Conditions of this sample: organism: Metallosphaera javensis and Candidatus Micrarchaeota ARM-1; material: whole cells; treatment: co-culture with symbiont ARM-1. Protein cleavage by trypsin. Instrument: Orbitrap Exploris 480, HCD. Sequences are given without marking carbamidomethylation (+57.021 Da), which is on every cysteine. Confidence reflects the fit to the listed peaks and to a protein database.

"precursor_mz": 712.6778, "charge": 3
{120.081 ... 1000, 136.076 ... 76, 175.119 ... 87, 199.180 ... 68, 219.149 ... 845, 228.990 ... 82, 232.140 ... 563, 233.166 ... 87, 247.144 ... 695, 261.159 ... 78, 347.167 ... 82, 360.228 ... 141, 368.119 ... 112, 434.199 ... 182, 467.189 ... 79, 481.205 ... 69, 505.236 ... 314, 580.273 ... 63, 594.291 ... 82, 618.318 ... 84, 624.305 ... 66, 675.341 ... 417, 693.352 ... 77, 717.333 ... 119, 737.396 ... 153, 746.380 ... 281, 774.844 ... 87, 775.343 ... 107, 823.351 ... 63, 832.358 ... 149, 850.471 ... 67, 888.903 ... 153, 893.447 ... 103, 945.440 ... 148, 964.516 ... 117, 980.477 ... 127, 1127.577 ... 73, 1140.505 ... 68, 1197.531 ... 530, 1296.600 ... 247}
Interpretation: VFLLDDHVGCSFAGLASDGR (0.80); else VFLIDDHVGCSFAGLASDGR (0.20)
These differ only by I and L, which have the same mass.
Precursor neutral mass: 2135.012 Da
Identified fragments for the leading candidate:
mz,ion
120.081,immonium F
175.119,y1+
219.149,a2+
232.140,y2+
233.166,internal-FL-CO
247.144,b2+
261.159,internal-FL
347.167,y3+
360.228,b3+
368.119,internal-DDH
434.199,y4+
467.189,internal-DDHV
481.205,internal-LDDH
505.236,y5+
618.318,y6+
675.341,y7+
717.333,y14++
746.380,y8+
774.844,y15++
775.343,y15++ isotope
823.351,y16-H2O++
832.358,y16++
888.903,y17++
893.447,y9+
945.440,y18++
980.477,y10+
1140.505,y11+
1197.531,y12+
1296.600,y13+